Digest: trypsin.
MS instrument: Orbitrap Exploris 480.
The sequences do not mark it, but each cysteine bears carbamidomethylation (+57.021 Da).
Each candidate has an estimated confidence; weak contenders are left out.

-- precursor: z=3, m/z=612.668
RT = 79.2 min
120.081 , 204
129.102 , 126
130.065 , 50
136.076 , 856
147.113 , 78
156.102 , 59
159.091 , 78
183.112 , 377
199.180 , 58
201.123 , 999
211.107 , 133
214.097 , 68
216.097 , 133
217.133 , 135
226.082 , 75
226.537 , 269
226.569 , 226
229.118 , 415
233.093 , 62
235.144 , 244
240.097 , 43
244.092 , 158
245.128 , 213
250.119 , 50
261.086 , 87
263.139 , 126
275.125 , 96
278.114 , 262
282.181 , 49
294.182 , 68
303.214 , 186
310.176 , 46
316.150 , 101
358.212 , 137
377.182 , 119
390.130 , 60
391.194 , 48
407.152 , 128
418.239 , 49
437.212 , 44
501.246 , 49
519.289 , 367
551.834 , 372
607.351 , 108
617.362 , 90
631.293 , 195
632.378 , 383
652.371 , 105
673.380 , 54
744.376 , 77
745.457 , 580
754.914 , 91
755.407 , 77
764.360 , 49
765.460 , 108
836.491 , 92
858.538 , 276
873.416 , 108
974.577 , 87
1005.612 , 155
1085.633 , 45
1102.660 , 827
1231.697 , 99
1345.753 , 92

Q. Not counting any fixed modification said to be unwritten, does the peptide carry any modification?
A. Nope.

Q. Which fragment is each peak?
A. 147.113 = y1 +K | 303.214 = y2 +R | 418.239 = y3 +D | 519.289 = y4 +T | 632.378 = y5 +I | 745.457 = y6 +L | 858.538 = y7 +I | 1005.612 = y8 +F | 1102.660 = y9 +P | 551.834 = y9 2+ | 1231.697 = y10 +E | 1345.753 = y11 +N | 673.380 = y11 2+ | 754.914 = y12 2+ +Y | 229.118 = b2 +EV | 129.102 = y1-H2O | 1085.633 = y9-NH3 | 607.351 = y10-H2O 2+ | 211.107 = b2-H2O | 310.176 = b3-H2O | 201.123 = a2 | 216.097 = int. NE-CO | 217.133 = int. PF-CO | 226.082 = int. NE-H2O | 235.144 = int. VY-CO | 244.092 = int. NE | 245.128 = int. PF | 250.119 = int. YN-CO | 263.139 = int. VY | 278.114 = int. YN | 358.212 = int. PFI | 377.182 = int. VYN | 120.081 = imm(F) | 136.076 = imm(Y)

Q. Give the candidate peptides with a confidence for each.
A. EVVYNEPFILITDRK (firm, 99%)